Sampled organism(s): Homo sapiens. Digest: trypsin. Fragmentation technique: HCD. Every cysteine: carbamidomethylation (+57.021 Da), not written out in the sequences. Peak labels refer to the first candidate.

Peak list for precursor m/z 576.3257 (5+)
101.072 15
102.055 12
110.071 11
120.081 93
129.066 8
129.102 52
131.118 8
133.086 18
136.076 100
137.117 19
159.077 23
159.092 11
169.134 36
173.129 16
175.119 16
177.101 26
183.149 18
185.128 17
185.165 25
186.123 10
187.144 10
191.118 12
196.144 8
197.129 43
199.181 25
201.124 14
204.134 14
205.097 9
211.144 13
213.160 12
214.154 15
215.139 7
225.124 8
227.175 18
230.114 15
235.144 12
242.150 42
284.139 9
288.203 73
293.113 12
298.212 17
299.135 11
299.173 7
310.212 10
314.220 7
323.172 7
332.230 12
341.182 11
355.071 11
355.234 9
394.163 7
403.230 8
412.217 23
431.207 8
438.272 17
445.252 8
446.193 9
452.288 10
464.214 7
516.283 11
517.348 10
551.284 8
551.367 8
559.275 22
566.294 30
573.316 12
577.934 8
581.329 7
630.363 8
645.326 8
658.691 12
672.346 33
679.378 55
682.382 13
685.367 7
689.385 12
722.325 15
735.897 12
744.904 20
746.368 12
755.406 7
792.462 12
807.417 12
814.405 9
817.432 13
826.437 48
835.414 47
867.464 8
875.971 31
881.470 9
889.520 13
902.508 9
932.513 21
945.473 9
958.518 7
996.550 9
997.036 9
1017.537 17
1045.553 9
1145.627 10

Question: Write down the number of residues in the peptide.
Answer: Length: 26 residues.

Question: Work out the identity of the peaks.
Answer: 204.134 (y(2)) | 332.230 (y(3)) | 517.348 (y(5)) | 902.508 (y(8)) | 1017.537 (y(9)) | 1145.627 (y(10)) | 573.316 (y(10)^2) | 744.904 (y(13)^2) | 826.437 (y(14)^2) | 875.971 (y(15)^2) | 932.513 (y(16)^2) | 996.550 (y(17)^2) | 159.077 (b(2)) | 230.114 (b(3)) | 464.214 (b(5)) | 129.102 (y(1)-H2O) | 186.123 (y(2)-H2O) | 314.220 (y(3)-H2O) | 735.897 (y(13)-H2O^2) | 817.432 (y(14)-H2O^2) | 867.464 (y(15)-NH3^2) | 755.406 (b(8)-H2O) | 310.212 (internal-IPV) | 355.234 (internal-IQI) | 394.163 (internal-YET) | 438.272 (internal-PVIQ) | 101.072 (imm Q) | 102.055 (imm E) | 120.081 (imm F) | 136.076 (imm Y)

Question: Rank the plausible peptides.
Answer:
#1 TGAFSIPVIQIVYETLKDQQEGKKGK (99%)